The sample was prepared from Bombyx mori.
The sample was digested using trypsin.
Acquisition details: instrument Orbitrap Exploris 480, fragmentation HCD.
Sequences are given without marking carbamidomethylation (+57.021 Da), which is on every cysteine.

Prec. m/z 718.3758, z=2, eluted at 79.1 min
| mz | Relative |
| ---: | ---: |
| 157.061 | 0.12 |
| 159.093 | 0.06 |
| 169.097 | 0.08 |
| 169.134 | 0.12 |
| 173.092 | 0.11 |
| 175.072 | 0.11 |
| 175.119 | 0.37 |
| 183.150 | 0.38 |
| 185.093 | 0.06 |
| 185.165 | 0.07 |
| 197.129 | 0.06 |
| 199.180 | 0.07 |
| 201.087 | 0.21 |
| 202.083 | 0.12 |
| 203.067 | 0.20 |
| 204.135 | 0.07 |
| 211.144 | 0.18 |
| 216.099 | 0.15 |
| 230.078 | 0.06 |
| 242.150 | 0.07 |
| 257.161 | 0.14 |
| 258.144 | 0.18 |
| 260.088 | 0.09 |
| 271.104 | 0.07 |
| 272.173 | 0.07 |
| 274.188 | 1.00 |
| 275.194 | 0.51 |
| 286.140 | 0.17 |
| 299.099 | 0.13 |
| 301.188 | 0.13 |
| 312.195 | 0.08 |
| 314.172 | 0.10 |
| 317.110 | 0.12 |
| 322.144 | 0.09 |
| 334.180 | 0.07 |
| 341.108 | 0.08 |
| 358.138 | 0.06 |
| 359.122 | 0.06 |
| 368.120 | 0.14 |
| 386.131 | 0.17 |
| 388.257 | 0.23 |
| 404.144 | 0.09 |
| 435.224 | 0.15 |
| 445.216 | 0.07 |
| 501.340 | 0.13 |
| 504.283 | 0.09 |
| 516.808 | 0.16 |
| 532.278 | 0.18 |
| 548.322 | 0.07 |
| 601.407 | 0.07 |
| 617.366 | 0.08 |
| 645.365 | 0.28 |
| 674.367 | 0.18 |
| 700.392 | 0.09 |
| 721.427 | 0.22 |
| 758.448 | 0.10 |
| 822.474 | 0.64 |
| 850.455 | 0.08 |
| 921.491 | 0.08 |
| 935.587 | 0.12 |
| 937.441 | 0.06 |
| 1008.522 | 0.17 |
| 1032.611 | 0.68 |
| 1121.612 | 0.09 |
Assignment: SDGGSPITGYIIQK (high)
Error: +1.1 ppm | Cleavages seen: 8 of 13 | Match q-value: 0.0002
Peak annotations: 388.26: y3 | 501.34: y4 | 721.43: y6 | 822.47: y7 | 1032.61: y9 | 516.81: y9²⁺ | 203.07: b2 | 260.09: b3 | 317.11: b4 | 404.14: b5 | 257.16: y2-H2O | 258.14: y2-NH3 | 299.10: b4-H2O | 386.13: b5-H2O | 175.07: a2 | 202.08: int GGS | 230.08: int DGG | 312.20: int PIT | 334.18: int GYI | 435.22: int ITGY | 532.28: int PITGY | 645.37: int PITGYI